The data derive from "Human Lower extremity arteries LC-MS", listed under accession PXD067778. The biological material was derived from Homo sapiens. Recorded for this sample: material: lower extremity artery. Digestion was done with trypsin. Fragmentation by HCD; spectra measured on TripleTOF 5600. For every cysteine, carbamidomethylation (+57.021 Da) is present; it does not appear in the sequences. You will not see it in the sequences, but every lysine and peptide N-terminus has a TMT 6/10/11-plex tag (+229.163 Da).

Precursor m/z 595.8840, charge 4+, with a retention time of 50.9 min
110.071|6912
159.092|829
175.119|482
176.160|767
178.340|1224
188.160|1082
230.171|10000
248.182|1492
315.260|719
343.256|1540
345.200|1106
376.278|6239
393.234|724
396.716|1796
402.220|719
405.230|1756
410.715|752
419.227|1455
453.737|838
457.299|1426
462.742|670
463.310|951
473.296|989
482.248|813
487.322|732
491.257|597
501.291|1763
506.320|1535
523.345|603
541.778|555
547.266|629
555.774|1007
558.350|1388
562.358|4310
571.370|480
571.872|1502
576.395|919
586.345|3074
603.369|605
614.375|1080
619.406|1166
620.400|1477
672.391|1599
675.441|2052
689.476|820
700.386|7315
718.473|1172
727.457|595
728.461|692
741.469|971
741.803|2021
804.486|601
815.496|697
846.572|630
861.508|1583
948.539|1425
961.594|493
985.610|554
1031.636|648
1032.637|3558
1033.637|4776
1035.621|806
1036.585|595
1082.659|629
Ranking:
- YLIVVRPAPPPSQKK (high, 99%)
Modifications: only the fixed ones
Elemental formula: C104[13C]12H193N24[15N]3O25
Backbone bonds with an ion: 9 of 14
Taxon: Homo sapiens
Stretches of unproven order: V5-R6, P7-A8, P11-K14
Matched peaks:
230.171	tag ion
376.278	y1+
393.234	b1+
487.322	b6++
506.320	b2+
523.345	y5++
571.370	b8++
571.872	y6++
619.406	b3+
620.400	y7++
718.473	b4+
815.496	b13-H2O++
Likely co-fragmented peptide: LNENHSGELWK (3+, m/z 595.66): b2+ 457.299, y2+ 562.358, b3+ 586.345, y3+ 675.441, b4+ 700.386, y4+ 804.486, y5+ 861.508, y6+ 948.539